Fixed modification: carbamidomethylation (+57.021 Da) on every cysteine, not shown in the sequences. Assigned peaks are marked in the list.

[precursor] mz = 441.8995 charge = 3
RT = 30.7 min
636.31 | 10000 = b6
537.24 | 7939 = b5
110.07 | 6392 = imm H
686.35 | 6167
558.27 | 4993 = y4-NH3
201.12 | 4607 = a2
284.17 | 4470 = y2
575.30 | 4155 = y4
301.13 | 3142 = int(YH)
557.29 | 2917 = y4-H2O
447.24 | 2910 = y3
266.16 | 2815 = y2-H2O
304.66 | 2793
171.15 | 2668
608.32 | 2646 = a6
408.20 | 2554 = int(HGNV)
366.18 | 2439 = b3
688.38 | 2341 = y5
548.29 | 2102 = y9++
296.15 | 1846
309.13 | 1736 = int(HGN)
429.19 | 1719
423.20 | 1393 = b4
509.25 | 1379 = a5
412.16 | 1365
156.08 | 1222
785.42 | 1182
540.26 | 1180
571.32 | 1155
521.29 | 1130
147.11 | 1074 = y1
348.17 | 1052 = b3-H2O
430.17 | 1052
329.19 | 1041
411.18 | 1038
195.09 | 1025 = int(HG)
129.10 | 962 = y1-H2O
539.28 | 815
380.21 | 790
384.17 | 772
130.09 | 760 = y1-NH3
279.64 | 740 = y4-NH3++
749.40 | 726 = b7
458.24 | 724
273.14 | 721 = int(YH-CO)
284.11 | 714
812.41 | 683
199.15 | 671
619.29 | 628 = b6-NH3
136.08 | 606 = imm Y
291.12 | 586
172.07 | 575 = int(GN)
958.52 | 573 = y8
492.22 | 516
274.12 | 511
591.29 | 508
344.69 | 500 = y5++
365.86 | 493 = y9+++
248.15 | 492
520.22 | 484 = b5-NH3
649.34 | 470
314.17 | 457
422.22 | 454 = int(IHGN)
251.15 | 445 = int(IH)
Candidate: DIHGNVLQYHK (confidence 99%)
Chemical formula: C59H90N18O17
Calculated mass: 1322.6731 Da
Mass error: +2.7 ppm
Protein: 3'(2'),5'-bisphosphate nucleotidase 1 (BPNT1, O95861)
Protein positions: 264-274
Neutral mass: 1322.677 Da
Order not shown by the fragments: D1-I2

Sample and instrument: The specimen is from Homo sapiens. Fragmentation was done with HCD.